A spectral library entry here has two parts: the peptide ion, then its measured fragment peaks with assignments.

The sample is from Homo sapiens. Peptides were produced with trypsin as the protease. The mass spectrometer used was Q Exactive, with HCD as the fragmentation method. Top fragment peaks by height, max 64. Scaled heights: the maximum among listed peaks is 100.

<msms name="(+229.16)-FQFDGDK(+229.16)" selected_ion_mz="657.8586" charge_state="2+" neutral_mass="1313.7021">
<mz_values>101.072 102.056 110.072 120.081 136.076 156.077 158.093 173.150 175.120 175.157 176.159 185.092 186.153 188.160 227.115 229.153 229.172 230.171 248.182 255.098 274.188 315.260 316.185 343.255 345.199 349.245 358.229 367.230 376.277 376.325 377.239 393.234 400.276 402.293 430.287 471.312 477.303 491.304 505.301 515.305 545.354 548.326 587.344 588.333 601.279 606.855 624.372 652.362 663.351 699.427 767.395 810.427 811.417 921.449 938.474 939.447 940.435 957.443 987.556 1085.557 1140.558 1142.554 1156.583 1157.585</mz_values>
<intensity_values>2.5 1.3 19.5 7.3 5.4 6.5 2.3 4.7 7.7 4.8 5.5 2.8 3.6 8.0 2.4 1.4 1.8 100.0 6.3 2.8 1.3 15.5 1.4 29.6 3.4 6.7 4.5 1.4 44.9 1.3 10.1 1.4 1.3 3.2 26.6 2.5 3.1 2.6 10.8 2.6 4.4 18.9 3.4 1.3 1.4 4.2 2.4 2.9 4.6 4.5 14.4 6.6 2.8 3.4 4.5 11.9 4.5 3.2 2.4 4.4 3.5 2.7 9.4 19.4</intensity_values>
<annotation>"immonium Q" "" "" "immonium F" "" "" "" "" "" "" "" "" "" "" "" "" "" "whole tag" "" "" "" "" "" "" "" "a1+" "" "" "y1+" "" "b1+" "" "" "" "" "" "a2+" "y2+" "b2+" "" "" "y3+" "" "" "" "" "a3+" "b3+" "y4+" "" "b4+" "y5+" "" "y6-NH3+" "y6+" "b6+" "" "" "" "" "" "" "" ""</annotation>
</msms>
Probability: 0.99

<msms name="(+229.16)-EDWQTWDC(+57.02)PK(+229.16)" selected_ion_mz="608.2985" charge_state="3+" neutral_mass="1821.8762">
<mz_values>101.071 102.055 110.071 120.081 132.081 133.043 133.061 136.076 158.092 159.092 170.059 175.119 188.070 213.087 230.170 237.168 248.180 260.139 285.086 288.202 316.666 322.187 329.193 330.663 359.211 376.276 402.215 471.314 473.329 474.238 475.343 489.271 505.316 515.305 575.281 588.425 601.367 605.346 618.310 632.326 633.358 660.316 670.368 677.342 688.365 689.354 717.465 730.378 748.388 757.389 760.386 776.383 788.376 802.430 804.392 845.408 848.403 861.428 871.415 889.425 890.481 1060.540 1061.548 1063.537</mz_values>
<intensity_values>13.4 11.2 34.5 22.0 11.2 15.3 9.1 43.8 6.5 76.1 6.4 28.1 5.9 5.8 63.0 12.4 5.9 5.6 8.2 11.4 6.7 22.2 41.2 6.4 13.6 73.2 11.7 7.6 100.0 59.6 13.5 6.4 7.6 9.1 9.8 6.0 11.2 6.3 36.9 6.3 19.7 21.2 5.6 10.3 8.7 11.8 6.9 8.3 18.5 8.7 11.4 7.3 31.8 8.2 13.5 8.1 10.2 7.0 17.8 16.5 21.6 6.8 10.8 7.2</intensity_values>
<annotation>"immonium Q" "immonium E" "" "" "" "immonium C(cam)" "" "" "" "immonium W" "" "" "" "" "whole tag" "y2++" "" "" "" "" "" "" "" "" "b1+" "y1+" "" "" "y2+" "b2+" "" "" "" "" "" "" "" "" "" "a3+" "y3+" "b3+" "" "" "" "" "" "y4-H2O+" "y4+" "" "a4+" "" "b4+" "" "" "" "" "a5+" "b5-H2O+" "b5+" "" "" "" ""</annotation>
</msms>
Probability: 0.99

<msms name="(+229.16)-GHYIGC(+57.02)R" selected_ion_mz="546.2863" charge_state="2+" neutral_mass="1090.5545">
<mz_values>103.939 110.072 136.075 144.485 158.093 158.136 175.119 179.764 188.160 223.653 230.171 267.123 287.193 374.222 375.145 376.279 396.257 402.192 424.252 430.183 500.776 505.256 514.818 515.327 536.846 539.598 559.320 587.317 600.288 601.360 618.376 668.319 672.404 700.393 725.451 725.599 725.717 757.413 863.405 932.543 933.538 934.422 935.407 936.560 938.502</mz_values>
<intensity_values>5.6 20.9 5.6 3.9 6.7 18.7 20.4 4.1 6.8 4.2 75.5 6.2 16.2 5.8 8.5 19.9 14.1 4.7 27.7 9.0 4.9 7.1 8.2 15.9 7.9 4.6 8.4 30.5 5.9 5.6 5.9 5.4 4.6 16.5 5.1 6.1 4.2 5.7 4.2 9.9 35.6 100.0 39.4 11.9 6.6</intensity_values>
<annotation>"" "immonium H" "immonium Y" "" "y1-NH3+" "" "y1+" "" "" "" "whole tag" "" "b1+" "" "y3-NH3+" "" "a2+" "" "b2+" "" "" "y4+" "" "" "" "" "a3+" "b3+" "" "" "" "y5+" "a4+" "b4+" "" "" "" "b5+" "" "" "" "" "" "" ""</annotation>
</msms>
Probability: 0.99

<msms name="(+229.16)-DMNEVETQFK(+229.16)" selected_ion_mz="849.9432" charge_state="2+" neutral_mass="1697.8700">
<mz_values>101.071 110.071 120.081 136.076 173.150 175.119 175.157 183.150 186.153 188.159 230.115 230.170 248.181 273.214 297.120 343.257 344.213 345.197 359.216 366.142 376.276 377.228 390.203 429.303 457.297 473.326 474.238 476.242 523.346 531.266 590.278 604.368 622.376 630.335 632.334 651.405 653.375 664.314 691.325 717.375 719.322 731.376 750.475 752.450 785.497 818.382 819.404 833.463 840.444 841.439 863.475 868.438 881.495 913.452 947.428 1025.532 1048.493 1089.535 1176.535 1354.672 1524.729 1539.746 1540.755 1541.750</mz_values>
<intensity_values>3.0 29.7 9.7 5.9 5.8 14.6 7.9 6.8 4.9 9.9 4.7 100.0 26.3 7.6 2.7 5.2 28.1 22.8 8.0 5.4 32.0 5.1 5.0 12.1 26.7 11.0 18.0 6.0 11.2 4.8 8.6 14.6 5.2 6.1 5.0 4.6 5.1 6.5 8.2 5.7 16.3 6.1 21.5 10.5 5.8 11.7 5.3 6.3 6.9 7.3 4.6 7.5 12.6 5.0 14.7 7.9 6.9 6.0 6.1 5.1 5.3 5.2 13.3 23.8</intensity_values>
<annotation>"immonium Q" "" "immonium F" "" "" "" "" "" "" "" "" "whole tag" "" "" "" "" "" "b1+" "" "" "y1+" "" "" "" "" "" "" "b2+" "y2+" "" "b3+" "" "" "" "" "y3+" "" "" "a4+" "" "b4+" "" "" "y4+" "" "b5+" "" "" "" "precursor-NH3++" "y5-H2O+" "" "y5+" "" "b6+" "" "b7+" "" "b8+" "y9+" "" "" "" ""</annotation>
</msms>
Probability: 0.99

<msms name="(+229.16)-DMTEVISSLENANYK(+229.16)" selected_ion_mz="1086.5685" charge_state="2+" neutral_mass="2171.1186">
<mz_values>110.072 120.081 136.077 138.055 155.083 183.150 211.145 226.121 230.171 248.183 314.136 329.239 332.148 340.190 345.197 376.277 448.242 476.240 489.365 517.300 539.341 546.384 577.287 653.384 659.364 661.413 675.444 678.335 706.330 724.426 749.326 750.312 777.407 790.470 805.399 808.481 838.466 844.446 862.414 863.394 918.482 957.526 967.507 991.449 992.446 1005.520 1033.594 1056.587 1074.541 1077.558 1078.062 1080.601 1123.478 1167.635 1187.614 1237.565 1254.658 1334.694 1350.579 1351.567 1367.743 1466.785 2015.034 2018.959</mz_values>
<intensity_values>13.6 15.9 5.8 7.4 6.7 15.0 12.9 7.7 100.0 6.8 8.1 7.9 6.4 6.9 42.1 76.4 9.7 21.0 11.4 6.1 24.7 39.8 14.8 21.8 10.8 16.2 11.4 13.8 66.1 11.3 8.0 11.9 8.7 8.1 57.5 11.9 16.1 9.9 6.4 9.8 31.2 7.9 11.4 12.2 18.9 11.9 38.1 7.9 13.9 9.2 15.2 10.1 6.1 8.9 6.4 7.6 27.1 7.8 8.9 18.1 14.3 5.8 8.8 5.8</intensity_values>
<annotation>"" "" "immonium Y" "" "" "" "" "" "whole tag" "" "" "" "" "" "b1+" "y1+" "a2+" "b2+" "" "" "y2+" "" "b3+" "y3+" "" "" "" "a4+" "b4+" "y4+" "" "" "a5+" "" "b5+" "" "y5+" "" "" "" "b6+" "" "y6+" "" "" "b7+" "" "" "b8-H2O+" "precursor-H2O++" "precursor-NH3++" "y7+" "" "y8+" "b9-H2O+" "" "y9+" "" "" "" "y10+" "" "" ""</annotation>
</msms>
Probability: 0.99

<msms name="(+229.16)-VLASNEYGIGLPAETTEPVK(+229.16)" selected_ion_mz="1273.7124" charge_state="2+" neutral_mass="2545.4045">
<mz_values>120.081 136.076 138.055 176.161 230.171 298.140 301.244 329.239 345.199 376.276 432.229 442.323 458.277 475.348 513.362 518.277 546.270 571.395 572.397 600.389 629.280 645.446 646.458 683.429 701.438 714.441 715.431 744.525 802.481 815.474 843.477 859.363 903.530 932.391 960.403 978.540 1006.538 1013.041 1013.528 1032.578 1063.565 1064.553 1065.543 1078.090 1078.611 1148.643 1176.645 1182.682 1186.498 1200.672 1211.610 1219.620 1220.150 1220.623 1221.091 1233.666 1264.692 1318.738 1346.756 1370.789 1371.771 1479.825 1541.857 1696.721</mz_values>
<intensity_values>3.8 3.5 4.7 4.9 80.5 6.3 15.8 31.9 3.8 68.2 14.1 26.0 3.9 24.7 33.8 5.5 16.8 3.3 100.0 10.6 4.5 14.6 4.3 3.3 15.7 19.6 3.3 3.9 10.9 4.6 33.0 27.4 14.4 3.2 6.0 4.1 20.1 3.5 5.5 5.6 32.6 11.4 3.4 3.8 8.5 5.6 23.0 4.4 10.1 54.6 3.9 4.2 23.0 31.9 4.1 36.1 4.8 5.2 28.6 17.1 5.6 4.2 3.9 3.8</intensity_values>
<annotation>"" "immonium Y" "" "" "whole tag" "internal-PAE" "a1+" "b1+" "" "y1+" "" "b2+" "" "y2+" "b3+" "" "" "" "y3+" "b4+" "internal-PAETTE" "" "" "y4-H2O+" "y4+" "b5+" "" "" "y5+" "" "b6+" "" "y6+" "" "" "a7+" "b7+" "" "" "y7+" "b8+" "" "" "" "" "" "b9+" "" "" "y9+" "" "" "" "" "" "b10+" "precursor-H2O++" "" "b11+" "y11+" "" "" "" ""</annotation>
</msms>
Probability: 0.99